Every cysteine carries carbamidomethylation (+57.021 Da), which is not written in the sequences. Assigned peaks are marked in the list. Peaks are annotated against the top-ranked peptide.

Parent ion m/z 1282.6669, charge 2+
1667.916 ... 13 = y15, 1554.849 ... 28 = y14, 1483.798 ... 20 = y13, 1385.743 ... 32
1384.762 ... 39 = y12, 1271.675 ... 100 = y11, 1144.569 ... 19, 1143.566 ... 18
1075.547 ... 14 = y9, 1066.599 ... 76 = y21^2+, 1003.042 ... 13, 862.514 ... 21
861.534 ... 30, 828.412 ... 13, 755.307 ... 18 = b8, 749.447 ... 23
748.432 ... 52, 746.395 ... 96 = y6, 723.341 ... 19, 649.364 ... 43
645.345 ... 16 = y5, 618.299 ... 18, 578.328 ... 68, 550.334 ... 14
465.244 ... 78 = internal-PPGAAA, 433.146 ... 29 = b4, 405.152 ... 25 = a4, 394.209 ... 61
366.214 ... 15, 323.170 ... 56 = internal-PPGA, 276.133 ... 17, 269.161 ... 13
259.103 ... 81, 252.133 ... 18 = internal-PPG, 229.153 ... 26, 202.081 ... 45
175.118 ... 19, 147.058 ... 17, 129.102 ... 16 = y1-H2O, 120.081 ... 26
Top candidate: [Carbamyl]-NSGMPPGAAAIAVLPVTLDTPMNRK, probability 90%
Modifications: carbamylation on the N-terminus
Molecular formula: C110H186N32O34S2
Precursor error: -2.3 ppm
Share of listed intensity explained: 48%
Protein's organism: Homo sapiens
Observed mass: 2563.319 Da
Residues the ladder does not order: N1-M4, P5-A8, P15-V16, T17-D19, P21-K25

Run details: Material from Homo sapiens was analysed. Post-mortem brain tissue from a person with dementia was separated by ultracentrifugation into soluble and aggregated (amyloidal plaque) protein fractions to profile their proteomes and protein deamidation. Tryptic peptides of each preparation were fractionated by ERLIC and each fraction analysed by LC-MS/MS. Experimental condition: run type: fraction series; material: post-mortem brain tissue; clinical group: dementia; fraction: ERLIC fraction 04. Digested with trypsin. Fragment ions were generated by HCD.